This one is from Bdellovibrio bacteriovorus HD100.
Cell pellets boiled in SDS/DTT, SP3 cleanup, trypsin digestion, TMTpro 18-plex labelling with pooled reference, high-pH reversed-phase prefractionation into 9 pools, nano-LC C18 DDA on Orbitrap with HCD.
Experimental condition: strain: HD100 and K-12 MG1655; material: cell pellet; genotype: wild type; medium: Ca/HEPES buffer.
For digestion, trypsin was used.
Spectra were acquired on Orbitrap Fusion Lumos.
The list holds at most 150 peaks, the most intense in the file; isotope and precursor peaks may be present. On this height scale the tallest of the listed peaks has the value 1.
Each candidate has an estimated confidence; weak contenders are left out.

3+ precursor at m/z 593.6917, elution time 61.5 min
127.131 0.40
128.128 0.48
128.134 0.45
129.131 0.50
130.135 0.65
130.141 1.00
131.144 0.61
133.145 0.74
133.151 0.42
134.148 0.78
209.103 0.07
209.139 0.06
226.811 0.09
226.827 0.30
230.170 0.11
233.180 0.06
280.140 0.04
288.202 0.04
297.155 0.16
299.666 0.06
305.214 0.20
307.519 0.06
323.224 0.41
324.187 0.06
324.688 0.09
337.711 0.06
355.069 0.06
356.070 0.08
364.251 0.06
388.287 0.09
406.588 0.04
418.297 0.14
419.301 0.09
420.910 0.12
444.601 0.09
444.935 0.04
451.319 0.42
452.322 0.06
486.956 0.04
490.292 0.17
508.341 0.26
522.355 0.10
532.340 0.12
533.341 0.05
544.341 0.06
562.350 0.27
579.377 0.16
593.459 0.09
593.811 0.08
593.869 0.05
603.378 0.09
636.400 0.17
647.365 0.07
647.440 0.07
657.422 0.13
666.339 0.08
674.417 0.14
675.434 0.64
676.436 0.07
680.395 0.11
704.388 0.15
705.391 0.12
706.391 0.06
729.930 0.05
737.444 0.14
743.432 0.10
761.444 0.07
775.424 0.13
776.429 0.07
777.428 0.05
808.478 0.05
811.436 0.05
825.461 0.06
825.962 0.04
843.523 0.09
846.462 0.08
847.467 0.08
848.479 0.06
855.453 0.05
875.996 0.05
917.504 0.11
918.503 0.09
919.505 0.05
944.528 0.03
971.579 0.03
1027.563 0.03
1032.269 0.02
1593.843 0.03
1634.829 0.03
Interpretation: (tmtpro)-GISLPAQATGGAK(tmtpro)
Probability correct: 98%
Lower-ranked matches: none
Mods: a TMTpro tag on the N-terminus and a TMTpro tag on K13
Chemical formula: C66[13C]14H137N17[15N]4O23
Calculated mass: 1778.0547 Da
Cleavages seen: 9 of 12
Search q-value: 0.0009
Precursor neutral mass: 1778.053 Da
Labelled peaks: reporter at 127.131, reporter at 128.128, reporter at 128.134, reporter at 129.131, reporter at 130.135, reporter at 130.141, reporter at 131.144, reporter at 133.145, reporter at 133.151, reporter at 134.148, PAQ internal at 297.155, tag ion at 305.214, y1 at 451.319, y1 M+1 at 452.322, y2 at 522.355, b3-H2O at 544.341, b3 at 562.350, y3 at 579.377, y4 at 636.400, a4 at 647.440, b4-H2O at 657.422, b4 at 675.434, b4 M+1 at 676.436, y5 at 737.444, y6 at 808.478, b6 at 843.523, b7 at 971.579